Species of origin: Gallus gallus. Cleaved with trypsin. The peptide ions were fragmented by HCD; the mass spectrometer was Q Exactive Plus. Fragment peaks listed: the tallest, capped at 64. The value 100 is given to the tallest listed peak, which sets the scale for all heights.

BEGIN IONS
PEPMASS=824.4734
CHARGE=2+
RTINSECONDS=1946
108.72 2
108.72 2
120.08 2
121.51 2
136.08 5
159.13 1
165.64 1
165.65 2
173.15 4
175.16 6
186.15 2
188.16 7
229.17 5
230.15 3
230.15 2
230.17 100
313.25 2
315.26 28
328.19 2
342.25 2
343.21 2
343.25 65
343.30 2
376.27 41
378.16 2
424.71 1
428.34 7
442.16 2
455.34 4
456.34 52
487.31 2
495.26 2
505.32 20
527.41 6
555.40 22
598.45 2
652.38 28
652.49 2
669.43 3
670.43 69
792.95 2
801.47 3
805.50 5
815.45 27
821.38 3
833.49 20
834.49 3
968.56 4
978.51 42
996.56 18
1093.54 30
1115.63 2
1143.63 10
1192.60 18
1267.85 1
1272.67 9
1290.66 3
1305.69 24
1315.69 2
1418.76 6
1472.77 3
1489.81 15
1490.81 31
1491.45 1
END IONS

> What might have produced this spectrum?
[TMT6plex]-LLVDYYFEK[TMT6plex], 0.99

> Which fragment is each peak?
120.08 → imm F
136.08 → imm Y
230.17 → tag ion
315.26 → a1
328.19 → int LVD
343.25 → b1
376.27 → y1
378.16 → int VDY
428.34 → a2
442.16 → int DYY
456.34 → b2
487.31 → y2-18
505.32 → y2
527.41 → a3
555.40 → b3
652.38 → y3
670.43 → b4
805.50 → a5
815.45 → y4
833.49 → b5
978.51 → y5
996.56 → b6
1093.54 → y6
1115.63 → a7
1143.63 → b7
1192.60 → y7
1272.67 → b8
1305.69 → y8

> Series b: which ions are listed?
b1, b2, b3, b4, b5, b6, b7 and b8.

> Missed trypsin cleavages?
No, none.

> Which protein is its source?
Copine-3 (CPNE1, A0A8V0ZZN9), residues 61 to 69.

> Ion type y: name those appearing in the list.
y1, y2, y3, y4, y5, y6, y7 and y8.